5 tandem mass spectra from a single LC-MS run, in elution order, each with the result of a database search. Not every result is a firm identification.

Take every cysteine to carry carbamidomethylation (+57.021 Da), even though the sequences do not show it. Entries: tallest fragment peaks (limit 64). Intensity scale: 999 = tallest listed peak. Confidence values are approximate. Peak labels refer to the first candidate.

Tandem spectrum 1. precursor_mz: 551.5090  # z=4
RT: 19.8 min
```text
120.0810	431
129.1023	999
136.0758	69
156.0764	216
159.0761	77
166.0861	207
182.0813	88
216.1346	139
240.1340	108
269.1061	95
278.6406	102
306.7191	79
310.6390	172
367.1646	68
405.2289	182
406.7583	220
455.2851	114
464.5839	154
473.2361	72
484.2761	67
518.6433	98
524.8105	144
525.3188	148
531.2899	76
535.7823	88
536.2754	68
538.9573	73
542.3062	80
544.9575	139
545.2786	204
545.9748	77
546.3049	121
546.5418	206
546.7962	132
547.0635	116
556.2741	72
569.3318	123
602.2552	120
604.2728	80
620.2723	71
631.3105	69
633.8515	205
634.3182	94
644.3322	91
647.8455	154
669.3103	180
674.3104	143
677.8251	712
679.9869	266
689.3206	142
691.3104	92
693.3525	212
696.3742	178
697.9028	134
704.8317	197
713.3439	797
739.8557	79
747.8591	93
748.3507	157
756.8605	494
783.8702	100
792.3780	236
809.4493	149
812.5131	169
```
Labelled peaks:
713.3439: y14^2
677.8251: y13^2
756.8605: y15^2
120.0810: immonium F
679.9869: b20^3
792.3780: y16^2
166.0861: y1
704.8317: y14-17^2
669.3103: y13-17^2
310.6390: b5^2
748.3507: y15-17^2
216.1346: b2
602.2552: b5-18
783.8702: y16-17^2
634.3182: y12^2
747.8591: y15-18^2
691.3104: b6
159.0761: int. AS
556.2741: b5-64
473.2361: b4
620.2723: b5
Proposed sequence: SKQEM(ox)ASASSSQR(me2)GRSGSGNF
ID confidence: 20%
Alternative assignments: SKQEM(ox)ASASSSQRGR(me2)SGSGNF [20%]

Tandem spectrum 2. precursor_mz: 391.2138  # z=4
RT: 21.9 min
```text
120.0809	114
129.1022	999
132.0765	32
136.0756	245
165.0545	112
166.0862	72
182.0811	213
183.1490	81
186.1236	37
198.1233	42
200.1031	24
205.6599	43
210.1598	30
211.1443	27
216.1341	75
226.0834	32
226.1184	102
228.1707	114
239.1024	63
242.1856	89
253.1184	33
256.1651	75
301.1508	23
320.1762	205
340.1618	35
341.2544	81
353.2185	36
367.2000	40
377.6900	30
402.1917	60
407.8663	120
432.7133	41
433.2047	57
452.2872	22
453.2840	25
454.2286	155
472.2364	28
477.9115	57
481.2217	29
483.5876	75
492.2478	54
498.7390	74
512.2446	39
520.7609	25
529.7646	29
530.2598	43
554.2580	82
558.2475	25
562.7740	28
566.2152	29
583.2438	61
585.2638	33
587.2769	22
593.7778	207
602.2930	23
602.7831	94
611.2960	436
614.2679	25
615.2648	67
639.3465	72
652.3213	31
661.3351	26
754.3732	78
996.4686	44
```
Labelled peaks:
611.2960: y11^2
136.0756: immonium Y
182.0811: y1
320.1762: y6^2
454.2286: y4
407.8663: y11^3
228.1707: int. KV
226.1184: int. PQ
602.7831: y11-17^2
242.1856: b2
554.2580: y10-17^2
341.2544: b3
754.3732: y7
216.1341: int. KS
483.5876: y13^3
498.7390: y9^2
639.3465: y6
239.1024: y2
583.2438: int. PQNQN(deam)
433.2047: y8-17^2
996.4686: y9
198.1233: int. PQ-28
432.7133: y8-18^2
367.2000: y3
186.1236: int. GK
340.1618: int. PQN
652.3213: y12-17^2
377.6900: y7^2
562.7740: y10^2
211.1443: b4-17^2
453.2840: int. KVPQ
301.1508: int. N(deam)GK
602.2930: y11-18^2
Proposed sequence: IKVPQNQN(deam)GKSKGY
ID confidence: 99%
PTMs: deamidation on N8
Elemental formula: C68H112N20O22
Error: +0.1 ppm
Backbone bonds with an ion: 11 of 13

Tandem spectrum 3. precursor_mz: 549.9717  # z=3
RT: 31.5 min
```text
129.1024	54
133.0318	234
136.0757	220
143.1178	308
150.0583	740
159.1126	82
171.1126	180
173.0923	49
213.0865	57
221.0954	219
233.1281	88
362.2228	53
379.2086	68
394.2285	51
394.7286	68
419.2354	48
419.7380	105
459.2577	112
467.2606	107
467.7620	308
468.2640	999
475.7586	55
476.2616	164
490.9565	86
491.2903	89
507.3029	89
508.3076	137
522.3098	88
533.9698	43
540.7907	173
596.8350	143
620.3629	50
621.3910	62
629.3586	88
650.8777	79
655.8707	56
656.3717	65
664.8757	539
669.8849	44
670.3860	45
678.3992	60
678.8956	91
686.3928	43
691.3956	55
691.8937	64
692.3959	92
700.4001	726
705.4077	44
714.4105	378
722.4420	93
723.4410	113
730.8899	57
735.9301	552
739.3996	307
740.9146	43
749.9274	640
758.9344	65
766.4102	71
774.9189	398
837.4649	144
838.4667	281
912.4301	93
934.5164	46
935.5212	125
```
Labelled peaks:
150.0583: y1
749.9274: b14^2
774.9189: y14^2
714.4105: b13^2
143.1178: a2
739.3996: y13^2
136.0757: immonium Y
221.0954: y2
171.1126: b2
596.8350: y10^2
678.8956: b12^2
766.4102: y14-17^2
730.8899: y13-17^2
670.3860: b12-18^2 13C
705.4077: b13-18^2
669.8849: b12-18^2
Proposed sequence: VAGIDRYPRKVTAAM
ID confidence: 90%
PTMs: none
Elemental formula: C72H122N22O20S
Error: +0.4 ppm
Backbone bonds with an ion: 6 of 14

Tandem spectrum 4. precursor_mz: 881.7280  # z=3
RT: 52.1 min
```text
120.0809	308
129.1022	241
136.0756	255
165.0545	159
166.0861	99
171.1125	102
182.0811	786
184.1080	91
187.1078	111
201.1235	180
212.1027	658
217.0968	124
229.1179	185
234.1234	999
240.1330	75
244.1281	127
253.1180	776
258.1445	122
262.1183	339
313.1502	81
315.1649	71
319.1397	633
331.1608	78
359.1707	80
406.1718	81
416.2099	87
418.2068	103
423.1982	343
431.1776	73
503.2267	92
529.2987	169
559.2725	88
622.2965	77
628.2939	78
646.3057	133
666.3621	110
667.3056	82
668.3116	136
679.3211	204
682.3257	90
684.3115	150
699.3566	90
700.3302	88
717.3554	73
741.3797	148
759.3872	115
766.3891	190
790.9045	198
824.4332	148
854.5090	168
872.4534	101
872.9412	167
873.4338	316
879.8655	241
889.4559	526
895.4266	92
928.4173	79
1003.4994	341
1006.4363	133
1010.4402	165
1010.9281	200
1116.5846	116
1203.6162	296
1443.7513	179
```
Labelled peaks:
234.1234: a2
182.0811: y1
253.1180: y2
423.1982: int. PNPN
262.1183: b2
120.0809: immonium F
136.0756: immonium Y
684.3115: b6
258.1445: int. ASV
359.1707: b3
240.1330: int. ASV-18
Proposed sequence: NFPNPNPFVEDDM(ox)DKNEIASVAY via the M+1 peak
ID confidence: 85%
Alternative assignments: NFPNPNPFVEDDM(ox)DKN(deam)EIASVAY [5%]
PTMs: oxidation on M13
Elemental formula: C116H168N28O41S
Backbone bonds with an ion: 5 of 22

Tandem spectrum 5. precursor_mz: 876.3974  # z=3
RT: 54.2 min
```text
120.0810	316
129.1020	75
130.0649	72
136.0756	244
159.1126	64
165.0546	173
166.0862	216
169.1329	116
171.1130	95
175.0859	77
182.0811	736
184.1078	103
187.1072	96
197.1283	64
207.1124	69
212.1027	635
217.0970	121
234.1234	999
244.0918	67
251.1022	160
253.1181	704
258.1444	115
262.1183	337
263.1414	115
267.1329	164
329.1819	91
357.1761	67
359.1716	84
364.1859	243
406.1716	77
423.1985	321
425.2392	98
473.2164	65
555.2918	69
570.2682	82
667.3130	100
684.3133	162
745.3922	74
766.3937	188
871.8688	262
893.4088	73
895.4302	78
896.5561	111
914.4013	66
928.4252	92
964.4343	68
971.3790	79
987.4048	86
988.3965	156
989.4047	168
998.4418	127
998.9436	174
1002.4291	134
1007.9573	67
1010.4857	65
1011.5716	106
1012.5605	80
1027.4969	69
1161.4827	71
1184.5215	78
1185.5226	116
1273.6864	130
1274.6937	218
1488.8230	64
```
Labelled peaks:
234.1234: a2
182.0811: y1
253.1181: y2
212.1027: int. PN
262.1183: b2
423.1985: int. PNPN
120.0810: immonium F
871.8688: b15-18^2
136.0756: immonium Y
684.3133: b6
1002.4291: b17^2
258.1444: int. ASV
184.1078: int. PN-28
187.1072: int. SV
171.1130: int. VA
928.4252: b8
329.1819: int. ASVA
359.1716: b3
570.2682: b5
555.2918: int. PNPFV
1027.4969: b9
244.0918: int. NE
357.1761: int. NEI
914.4013: y16-18^2
1010.4857: b9-17
473.2164: b4
159.1126: int. SV-28
Proposed sequence: NFPNPNPFVEDDMDKNEIASVAY via the M+1 peak
ID confidence: 90%
PTMs: none
Elemental formula: C116H168N28O40S
Backbone bonds with an ion: 10 of 22

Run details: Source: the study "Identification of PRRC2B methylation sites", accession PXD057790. Derived from Homo sapiens. Conditions of this sample: strain: HEK 293T; extract: chymotrypsin digest. Enzymatic digestion was performed using chymotrypsin. The mass spectrometer used was Q Exactive, with HCD as the fragmentation method.